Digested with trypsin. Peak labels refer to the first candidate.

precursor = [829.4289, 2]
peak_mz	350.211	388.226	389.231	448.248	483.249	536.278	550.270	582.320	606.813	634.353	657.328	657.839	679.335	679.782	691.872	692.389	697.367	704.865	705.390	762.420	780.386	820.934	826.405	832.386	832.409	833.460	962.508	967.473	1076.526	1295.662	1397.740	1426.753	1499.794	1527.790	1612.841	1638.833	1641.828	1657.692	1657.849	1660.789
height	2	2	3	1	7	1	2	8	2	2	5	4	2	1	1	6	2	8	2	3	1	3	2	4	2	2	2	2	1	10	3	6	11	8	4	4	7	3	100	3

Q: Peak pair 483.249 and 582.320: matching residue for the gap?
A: With a residue mass of 99.068, valine (V) matches the gap of 99.071.

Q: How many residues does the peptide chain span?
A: 15 residues in total.

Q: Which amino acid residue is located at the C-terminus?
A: Arginine, i.e. R.

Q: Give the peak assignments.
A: 388.226 [y3 +VNR]; 634.353 [y5 +FV]; 762.420 [y7 +AG]; 833.460 [y8 +A]; 962.508 [y9 +E]; 1076.526 [y10 +N]; 1499.794 [y14]; 483.249 [b4]; 582.320 [b5 +V]; 967.473 [b9]; 679.335 [b6-NH3]; 820.934 [parent-NH3 2+]; 1657.849 [parent]

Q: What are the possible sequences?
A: [Carbamidomethyl]-TPVQVNEAAGFVVNR
Conf.: strong, 90%

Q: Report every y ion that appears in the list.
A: y3, y5, y7, y8, y9, y10 and y14.

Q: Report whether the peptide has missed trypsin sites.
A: None were missed.

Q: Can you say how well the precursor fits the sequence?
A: Theoretical m/z = 829.4365, thus error = -9.1 ppm.

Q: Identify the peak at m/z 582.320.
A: At m/z 582.320: b5, corresponding to the first 5 residues (TPVQV), charge 1+.